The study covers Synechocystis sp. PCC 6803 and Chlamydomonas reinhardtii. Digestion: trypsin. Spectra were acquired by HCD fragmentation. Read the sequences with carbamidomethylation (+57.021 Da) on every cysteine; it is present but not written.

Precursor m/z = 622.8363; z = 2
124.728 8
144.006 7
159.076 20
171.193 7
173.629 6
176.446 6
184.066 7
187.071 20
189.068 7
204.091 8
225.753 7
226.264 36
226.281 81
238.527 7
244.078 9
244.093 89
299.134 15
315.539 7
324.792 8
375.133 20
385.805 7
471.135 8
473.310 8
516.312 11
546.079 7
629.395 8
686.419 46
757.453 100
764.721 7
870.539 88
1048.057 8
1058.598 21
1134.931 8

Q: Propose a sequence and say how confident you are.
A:
- DAGMIAGLEVLR - 99%

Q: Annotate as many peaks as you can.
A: 516.312: y4 | 629.395: y5 | 686.419: y6 | 757.453: y7 | 870.539: y8 | 1058.598: y10 | 187.071: b2 | 244.093: b3 | 375.133: b4 | 159.076: a2 | 189.068: int. GM

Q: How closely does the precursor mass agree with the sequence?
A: Using the theoretical m/z of 622.8370, one obtains an error of -1.1 ppm.

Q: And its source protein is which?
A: Heat shock 70 kDa protein (HSP70, P25840, Chlamydomonas reinhardtii), residues 164 to 175 (not unique: other genes encoding it, 1).

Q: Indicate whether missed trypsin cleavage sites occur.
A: Missed cleavages: none.